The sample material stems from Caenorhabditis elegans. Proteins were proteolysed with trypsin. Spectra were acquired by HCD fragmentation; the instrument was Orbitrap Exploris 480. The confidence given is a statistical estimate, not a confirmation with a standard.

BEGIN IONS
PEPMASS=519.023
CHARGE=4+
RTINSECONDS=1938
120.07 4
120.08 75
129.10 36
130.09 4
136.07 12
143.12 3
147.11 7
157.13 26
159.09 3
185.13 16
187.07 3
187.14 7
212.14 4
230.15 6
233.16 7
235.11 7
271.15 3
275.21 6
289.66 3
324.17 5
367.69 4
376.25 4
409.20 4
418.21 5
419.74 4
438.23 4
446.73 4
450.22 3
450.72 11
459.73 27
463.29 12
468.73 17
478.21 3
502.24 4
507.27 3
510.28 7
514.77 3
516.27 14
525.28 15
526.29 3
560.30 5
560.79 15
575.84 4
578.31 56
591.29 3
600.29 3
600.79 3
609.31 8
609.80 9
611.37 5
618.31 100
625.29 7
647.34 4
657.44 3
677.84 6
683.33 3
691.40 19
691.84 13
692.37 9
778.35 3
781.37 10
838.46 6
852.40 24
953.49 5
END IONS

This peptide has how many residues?
Residues: 19.

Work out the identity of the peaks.
y1 +K (147.11), y2 +K (275.21), y3 +T (376.25), y4 +S (463.29), y5 +D (578.31), y5²⁺ (289.66), y6 +I (691.40), y7 +F (838.46), y7²⁺ (419.74), y8 +D (953.49), b2 +NR (271.15), b5 +PAA (510.28), b6 +H (647.34), b6²⁺ (324.17), b7²⁺ +S (367.69), b8²⁺ +T (418.21), b9²⁺ +T (468.73), b10²⁺ +L (525.28), b11²⁺ +A (560.79), b12²⁺ +D (618.31), b13²⁺ +F (691.84), b17³⁺ (600.29), y1-H2O (129.10), y1-NH3 (130.09), y5-H2O (560.30), b8-H2O²⁺ (409.20), b9-H2O²⁺ (459.73), b10-H2O²⁺ (516.27), b12-H2O²⁺ (609.31), b12-NH3²⁺ (609.80), b13-NH3²⁺ (683.33), prec-NH3⁴⁺ (514.77), LA-CO internal (157.13), LA internal (185.13), AD internal (187.07), TK-H2O internal (212.14), TK internal (230.15), immonium F (120.08)

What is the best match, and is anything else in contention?
* NRPAAHSTTLADFIDSTKK (99%)

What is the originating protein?
Protein lilliputian (spat-2, A0A1I6CM95), residues 734 to 752.